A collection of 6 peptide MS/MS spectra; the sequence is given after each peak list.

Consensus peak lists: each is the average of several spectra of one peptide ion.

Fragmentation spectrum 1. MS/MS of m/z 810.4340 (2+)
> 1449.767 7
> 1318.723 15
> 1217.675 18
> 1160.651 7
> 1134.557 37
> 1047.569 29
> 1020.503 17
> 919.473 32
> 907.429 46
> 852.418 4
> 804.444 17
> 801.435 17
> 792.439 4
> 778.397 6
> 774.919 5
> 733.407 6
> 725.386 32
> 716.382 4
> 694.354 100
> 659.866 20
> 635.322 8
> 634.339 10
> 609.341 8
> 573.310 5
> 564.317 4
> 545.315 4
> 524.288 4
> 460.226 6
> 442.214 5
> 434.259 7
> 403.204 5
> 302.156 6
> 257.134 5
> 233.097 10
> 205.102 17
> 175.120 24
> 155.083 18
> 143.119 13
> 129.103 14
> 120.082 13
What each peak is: 175.12 is y1, 434.26 is y3, 634.34 is y5, 733.41 is y6, 804.44 is y7, 919.47 is y8, 1047.57 is y9, 524.29 is y9²⁺, 1160.65 is y10, 1217.68 is y11, 609.34 is y11²⁺, 1318.72 is y12, 659.87 is y12²⁺, 1449.77 is y13, 725.39 is y13²⁺, 774.92 is y14²⁺, 302.16 is b3, 403.20 is b4, 460.23 is b5, 573.31 is b6, 716.38 is y6-NH3, 442.21 is b5-H2O, 143.12 is a2, 545.32 is a6, 801.44 is p-H2O²⁺, 205.10 is int MT-CO, 233.10 is int MT
Candidate: AVMTGLKDAVAEMKR - confident

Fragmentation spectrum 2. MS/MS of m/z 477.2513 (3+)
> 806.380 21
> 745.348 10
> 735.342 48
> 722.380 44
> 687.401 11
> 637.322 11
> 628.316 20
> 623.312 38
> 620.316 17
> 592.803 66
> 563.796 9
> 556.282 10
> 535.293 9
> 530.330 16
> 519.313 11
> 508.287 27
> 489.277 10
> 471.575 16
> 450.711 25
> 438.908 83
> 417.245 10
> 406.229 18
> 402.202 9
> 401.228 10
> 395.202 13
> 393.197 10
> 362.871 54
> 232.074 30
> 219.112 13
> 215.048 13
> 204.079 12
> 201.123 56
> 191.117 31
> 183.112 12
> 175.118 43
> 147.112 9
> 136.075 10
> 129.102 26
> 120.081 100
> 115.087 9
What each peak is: 175.12 is y1, 417.25 is y3, 530.33 is y4, 401.23 is y6²⁺, 362.87 is y8³⁺, 438.91 is y10³⁺, 393.20 is b6²⁺, 450.71 is b7²⁺, 563.80 is b9²⁺, 628.32 is b10²⁺, 535.29 is y8-NH3²⁺, 592.80 is y9-NH3²⁺, 201.12 is a2, 471.58 is p-NH3³⁺
Candidate: DIDRERDLLER - confident

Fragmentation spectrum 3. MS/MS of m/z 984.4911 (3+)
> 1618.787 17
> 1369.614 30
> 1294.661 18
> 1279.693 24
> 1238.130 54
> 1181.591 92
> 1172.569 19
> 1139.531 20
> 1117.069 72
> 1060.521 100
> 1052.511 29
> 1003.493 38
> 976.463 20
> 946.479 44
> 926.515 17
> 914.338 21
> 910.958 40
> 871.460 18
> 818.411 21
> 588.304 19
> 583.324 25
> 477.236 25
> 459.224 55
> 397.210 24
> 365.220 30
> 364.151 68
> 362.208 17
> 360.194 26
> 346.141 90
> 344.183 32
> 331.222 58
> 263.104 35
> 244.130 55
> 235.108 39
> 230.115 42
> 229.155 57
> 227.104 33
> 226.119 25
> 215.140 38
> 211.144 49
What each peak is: 331.22 is y2, 818.41 is y13²⁺, 910.96 is y15²⁺, 1003.49 is y17²⁺, 1117.07 is y19²⁺, 1181.59 is y20²⁺, 1238.13 is y21²⁺, 1294.66 is y22²⁺, 263.10 is b2, 364.15 is b3, 477.24 is b4, 946.48 is b8, 1060.52 is b9, 1618.79 is y13-NH3, 1172.57 is y20-H2O²⁺, 346.14 is b3-H2O, 459.22 is b4-H2O, 235.11 is a2, 215.14 is int TL, 362.21 is int FTL
Candidate: DFTLLELNNAANPAFNLFWAGWDRR - probable

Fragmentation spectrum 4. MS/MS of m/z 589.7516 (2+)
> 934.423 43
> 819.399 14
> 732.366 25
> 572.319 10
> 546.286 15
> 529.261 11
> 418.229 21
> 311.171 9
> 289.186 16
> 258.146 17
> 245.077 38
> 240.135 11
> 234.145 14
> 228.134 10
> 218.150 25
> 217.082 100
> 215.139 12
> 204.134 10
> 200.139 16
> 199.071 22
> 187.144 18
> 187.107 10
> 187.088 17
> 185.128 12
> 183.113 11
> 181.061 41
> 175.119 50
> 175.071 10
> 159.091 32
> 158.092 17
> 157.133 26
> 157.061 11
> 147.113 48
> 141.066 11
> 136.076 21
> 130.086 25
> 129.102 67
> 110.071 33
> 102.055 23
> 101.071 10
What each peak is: 147.11 is y1, 218.15 is y2, 289.19 is y3, 418.23 is y4, 546.29 is y5, 732.37 is y6, 819.40 is y7, 934.42 is y8, 245.08 is b2, 129.10 is y1-H2O, 130.09 is y1-NH3, 200.14 is y2-H2O, 529.26 is y5-NH3, 217.08 is a2, 101.07 is imm(Q), 102.06 is imm(E), 159.09 is imm(W)
Candidate: DEN[Deamidated]SWQEAAK - confident

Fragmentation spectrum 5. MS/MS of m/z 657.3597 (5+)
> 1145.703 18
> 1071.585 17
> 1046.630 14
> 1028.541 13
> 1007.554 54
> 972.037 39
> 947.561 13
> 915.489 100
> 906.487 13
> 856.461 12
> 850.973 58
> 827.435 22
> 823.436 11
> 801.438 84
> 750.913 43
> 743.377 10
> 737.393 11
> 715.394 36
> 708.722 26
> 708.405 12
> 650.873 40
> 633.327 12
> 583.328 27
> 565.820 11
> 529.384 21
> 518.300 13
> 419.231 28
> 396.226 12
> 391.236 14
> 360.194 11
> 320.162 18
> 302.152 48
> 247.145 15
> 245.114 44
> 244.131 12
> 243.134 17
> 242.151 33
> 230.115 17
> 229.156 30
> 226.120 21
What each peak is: 529.38 is y4, 565.82 is y10²⁺, 650.87 is y12²⁺, 715.39 is y13²⁺, 750.91 is y14²⁺, 801.44 is y15²⁺, 850.97 is y16²⁺, 972.04 is y18²⁺, 1007.55 is y19²⁺, 1071.59 is y20²⁺, 320.16 is b3, 419.23 is b4, 518.30 is b5, 633.33 is b6, 1028.54 is b10, 906.49 is y17-H2O²⁺, 302.15 is b3-H2O, 391.24 is a4, 226.12 is int PQ, 242.15 is int IQ, 243.13 is int IE, 247.15 is int FV, 396.23 is int PQGI
Candidate: ATFVVDPQGIIQAIEVTAEGIGRDASDLLRK - confident

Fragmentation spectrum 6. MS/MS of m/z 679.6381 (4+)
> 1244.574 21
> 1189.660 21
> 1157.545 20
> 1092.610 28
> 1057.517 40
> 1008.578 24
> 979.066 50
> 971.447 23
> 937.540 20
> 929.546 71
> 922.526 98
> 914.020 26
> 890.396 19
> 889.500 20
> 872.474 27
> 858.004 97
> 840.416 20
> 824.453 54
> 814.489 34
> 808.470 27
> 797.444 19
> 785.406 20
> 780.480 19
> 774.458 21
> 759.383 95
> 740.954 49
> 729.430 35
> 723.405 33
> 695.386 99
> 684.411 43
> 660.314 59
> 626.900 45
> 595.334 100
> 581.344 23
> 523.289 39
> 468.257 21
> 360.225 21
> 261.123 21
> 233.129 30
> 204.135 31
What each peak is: 204.14 is y2, 360.23 is y4, 523.29 is y5, 723.41 is y7, 824.45 is y8, 937.54 is y9, 1008.58 is y10
Candidate: ARIAGIN[Deamidated]IPDHKHAVIALTSIYGVGK - probable

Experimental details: The sample was obtained from Escherichia coli. The spectra were recorded with HCD fragmentation.